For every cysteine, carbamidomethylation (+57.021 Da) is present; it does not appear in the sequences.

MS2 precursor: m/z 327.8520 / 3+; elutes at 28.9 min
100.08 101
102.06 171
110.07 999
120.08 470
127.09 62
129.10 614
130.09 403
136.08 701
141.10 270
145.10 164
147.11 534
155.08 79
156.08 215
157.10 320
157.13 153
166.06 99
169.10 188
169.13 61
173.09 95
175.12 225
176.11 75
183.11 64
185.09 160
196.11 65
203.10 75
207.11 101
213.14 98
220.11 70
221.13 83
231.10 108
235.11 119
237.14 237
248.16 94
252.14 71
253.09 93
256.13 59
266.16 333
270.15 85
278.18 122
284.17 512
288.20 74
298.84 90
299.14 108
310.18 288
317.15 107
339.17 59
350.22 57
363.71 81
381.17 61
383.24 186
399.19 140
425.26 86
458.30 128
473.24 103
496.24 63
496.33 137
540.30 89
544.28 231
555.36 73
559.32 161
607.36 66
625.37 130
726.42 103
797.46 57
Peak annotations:
147.11,y1 +K
284.17,y2 +H
383.24,y3 +V
496.33,y4 +L
625.37,y5 +E
726.42,y6 +T
363.71,y6^2
797.46,y7 +A
298.84,y8^3 +P
185.09,b2 +SP
256.13,b3 +A
129.10,y1-18
130.09,y1-17
266.16,y2-18
607.36,y5-18
339.17,b4-18
157.10,a2
252.14,int PAT-18
270.15,int PAT
350.22,int LVH
399.19,int PATE
102.06,Imm-E
110.07,Imm-H
Putative peptide: SPATELVHK, probability 99%
Modifications: none | Theoretical neutral mass: 980.5291 Da | Share of listed intensity explained: 48% | Backbone bonds with an ion: 8 of 8 | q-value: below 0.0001 | Species: Candida albicans | Neutral mass: 980.534 Da

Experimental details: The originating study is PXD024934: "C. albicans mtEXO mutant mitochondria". The biological source of the sample is Candida albicans. The study examines how loss of the main mitochondrial RNA-degrading complex (mtEXO) changes the mitochondrial proteome of Candida albicans. Proteins from mitochondria isolated from mutant and control strains were compared by LC-MS/MS. Recorded for this sample: material: isolated mitochondria; extract: FASP trypsin digest. The proteins were cleaved with trypsin. Instrument: LTQ Orbitrap Elite (fragmentation by HCD).